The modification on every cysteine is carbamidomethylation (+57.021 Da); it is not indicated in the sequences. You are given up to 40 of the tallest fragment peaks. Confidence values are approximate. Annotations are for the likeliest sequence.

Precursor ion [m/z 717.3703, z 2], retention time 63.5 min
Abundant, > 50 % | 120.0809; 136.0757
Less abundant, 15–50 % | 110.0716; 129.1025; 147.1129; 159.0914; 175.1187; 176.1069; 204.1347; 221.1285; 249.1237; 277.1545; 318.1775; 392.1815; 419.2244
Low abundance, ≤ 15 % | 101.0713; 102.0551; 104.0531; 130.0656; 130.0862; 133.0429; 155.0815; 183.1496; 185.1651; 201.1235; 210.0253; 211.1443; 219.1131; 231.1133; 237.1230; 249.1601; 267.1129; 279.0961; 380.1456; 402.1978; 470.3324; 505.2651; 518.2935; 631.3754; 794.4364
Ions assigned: 147.1129 = y1, 204.1347 = y2, 318.1775 = y3, 419.2244 = y4, 518.2935 = y5, 631.3754 = y6, 794.4364 = y7, 249.1237 = b2, 129.1025 = y1-H2O, 130.0862 = y1-NH3, 402.1978 = y4-NH3, 231.1133 = b2-H2O, 221.1285 = a2, 201.1235 = VT internal, 249.1601 = LY-CO internal, 277.1545 = LY internal, 279.0961 = YD internal, 380.1456 = TYD internal, 392.1815 = YDL internal, 505.2651 = DLYL internal, 120.0809 = imm(F), 136.0757 = imm(Y)
Putative peptide: FTYDLYLVTNGK
Confidence: high
Chemical formula: C68H100N14O20 | Intensity explained: 64% | Bonds covered: 8 of 11 | Observed mass: 1432.726 Da

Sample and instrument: This sample is of Mus musculus origin. Hippocampi homogenised in 25 mM ammonium bicarbonate, digested in-solution with trypsin, and analysed by label-free LC-MS/MS on a Q Exactive. Sample conditions: strain: C57BL/6J; material: hippocampus; time: 7 days after status epilepticus induction. The peptides come from proteins digested with trypsin. Instrument: Q Exactive.